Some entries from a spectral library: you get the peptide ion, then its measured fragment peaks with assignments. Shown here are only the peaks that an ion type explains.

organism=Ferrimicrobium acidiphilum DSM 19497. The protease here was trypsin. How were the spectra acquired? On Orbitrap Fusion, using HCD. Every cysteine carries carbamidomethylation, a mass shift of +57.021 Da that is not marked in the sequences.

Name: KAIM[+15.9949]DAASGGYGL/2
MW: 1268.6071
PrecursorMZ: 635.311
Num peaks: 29
132.102 110 y1
136.076 543 Imm-Y
171.113 45 y2-18
189.124 470 y2
221.092 75 internal GY
278.115 52 internal GGY
313.226 48 b3
352.187 94 y3
422.209 62 b9-18^2+
459.724 97 b10^2+
466.233 46 y5
553.262 69 y6
560.761 31 b12-18^2+
569.766 83 b12^2+
575.287 48 b5
626.309 261 p-18^2+
646.330 58 b6
717.363 243 b7
804.395 113 b8
854.438 79 b10-64
861.416 104 b9
900.423 65 b10-18
918.439 999 b10
1017.503 130 b11-64
1053.501 86 a11
1063.490 45 b11-18
1074.525 52 b12-64
1081.503 599 b11
1138.523 266 b12
Confidence: very high

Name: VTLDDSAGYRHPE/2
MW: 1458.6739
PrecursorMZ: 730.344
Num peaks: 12
201.124 271 b2
245.114 677 y2
630.283 414 y11^2+
680.811 623 y12^2+
758.360 580 y6
829.394 392 y7
916.432 408 y8
1031.456 441 y9
1078.515 344 b10
1146.485 999 y10
1215.580 716 b11
1259.579 503 y11
Confidence: very high

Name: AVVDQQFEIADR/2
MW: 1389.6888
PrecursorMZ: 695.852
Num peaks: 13
143.118 402 a2
171.112 420 b2
175.120 152 y1
361.183 265 y3
471.223 120 internal VDQQ
474.267 201 y4
603.309 247 y5
750.378 704 y6
878.436 582 y7
989.469 194 y8-17
1006.493 307 y8
1121.524 999 y9
1220.590 437 y10
Confidence: very high

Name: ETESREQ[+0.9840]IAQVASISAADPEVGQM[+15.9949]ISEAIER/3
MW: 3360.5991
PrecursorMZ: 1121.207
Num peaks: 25
304.160 124 y2
587.275 143 b10^2+
636.811 288 b11^2+
672.326 193 b12^2+
704.362 248 y6
706.839 275 b13-18^2+
737.867 831 y13^2+
806.892 179 b15-18^2+
886.927 128 b17^2+
964.471 120 y8
974.450 221 b8
1045.482 217 b9
1149.562 577 y10
1173.546 312 b10
1272.615 449 b11
1343.648 297 b12
1412.666 169 b13-18
1430.677 142 b13
1474.723 999 y13
1543.747 125 b14
1589.754 444 y14
1660.779 243 y15
1731.826 121 y16
1818.847 221 y17
1887.894 426 b18
Confidence: high